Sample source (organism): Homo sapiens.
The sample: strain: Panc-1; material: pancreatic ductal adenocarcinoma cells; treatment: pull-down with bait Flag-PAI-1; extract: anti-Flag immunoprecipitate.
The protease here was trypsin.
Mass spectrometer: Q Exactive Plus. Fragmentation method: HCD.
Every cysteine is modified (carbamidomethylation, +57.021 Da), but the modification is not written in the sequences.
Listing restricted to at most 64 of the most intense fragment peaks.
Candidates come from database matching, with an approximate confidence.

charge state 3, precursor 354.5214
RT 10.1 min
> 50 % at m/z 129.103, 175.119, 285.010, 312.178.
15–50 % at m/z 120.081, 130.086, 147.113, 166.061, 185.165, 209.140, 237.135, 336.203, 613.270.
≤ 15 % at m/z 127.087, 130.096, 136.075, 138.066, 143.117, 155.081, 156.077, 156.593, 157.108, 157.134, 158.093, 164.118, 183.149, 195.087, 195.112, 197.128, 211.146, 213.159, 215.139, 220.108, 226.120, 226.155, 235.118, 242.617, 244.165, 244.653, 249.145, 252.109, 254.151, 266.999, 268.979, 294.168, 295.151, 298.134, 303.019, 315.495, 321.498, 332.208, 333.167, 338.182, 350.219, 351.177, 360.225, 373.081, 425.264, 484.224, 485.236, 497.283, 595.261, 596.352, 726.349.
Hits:
* VHVIEGDHR - almost certain
Elemental formula: C45H72N16O14; Monoisotopic mass: 1060.5414 Da; Error: +0.9 ppm; Explained intensity: 40%; Cleavages seen: 7 of 8; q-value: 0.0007; Neutral mass: 1060.542 Da; Peptide ends: one end was not made by the enzyme; Stretches of unproven order: G6-D7
Fragment matches:
m/z 156.593: y2^2
m/z 157.108: y1-H2O
m/z 158.093: y1-NH3
m/z 175.119: y1
m/z 209.140: a2
m/z 237.135: b2
m/z 242.617: y4^2
m/z 294.168: y2-H2O
m/z 295.151: y2-NH3
m/z 298.134: y5-H2O^2
m/z 312.178: y2
m/z 321.498: y8^3
m/z 336.203: b3
m/z 350.219: int. HVI
m/z 484.224: y4
m/z 595.261: y5-H2O
m/z 613.270: y5
m/z 726.349: y6